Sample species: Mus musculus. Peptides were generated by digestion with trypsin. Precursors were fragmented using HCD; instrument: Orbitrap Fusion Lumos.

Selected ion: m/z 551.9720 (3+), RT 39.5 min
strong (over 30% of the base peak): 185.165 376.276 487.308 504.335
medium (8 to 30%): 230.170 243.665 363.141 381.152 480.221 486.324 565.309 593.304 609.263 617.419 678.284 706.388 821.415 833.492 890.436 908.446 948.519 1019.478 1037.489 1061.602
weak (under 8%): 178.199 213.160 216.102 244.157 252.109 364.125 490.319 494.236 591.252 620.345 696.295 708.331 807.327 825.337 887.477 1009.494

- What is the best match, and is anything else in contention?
  LVENHLDSEIQK[+229.1629]
Match confidence: 0.99

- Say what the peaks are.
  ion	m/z
y1 +K[+229.1629]	376.276
y2 +Q	504.335
y3 +I	617.419
y5 +SE	833.492
y6 +D	948.519
y7 +L	1061.602
b2 +LV	213.160
b5 +ENH	593.304
b6 +L	706.388
b7 +D	821.415
b8 +S	908.446
b9 +E	1037.489
y2-H2O	486.324
y2-NH3	487.308
y2-NH3²⁺	244.157
b8-H2O	890.436
b9-H2O	1019.478
a2	185.165
a5	565.309
a9	1009.494
int(NH)	252.109
int(ENH-H2O)	363.141
int(ENH)	381.152
int(VENH)	480.221
int(ENHL)	494.236
cleaved tag	230.170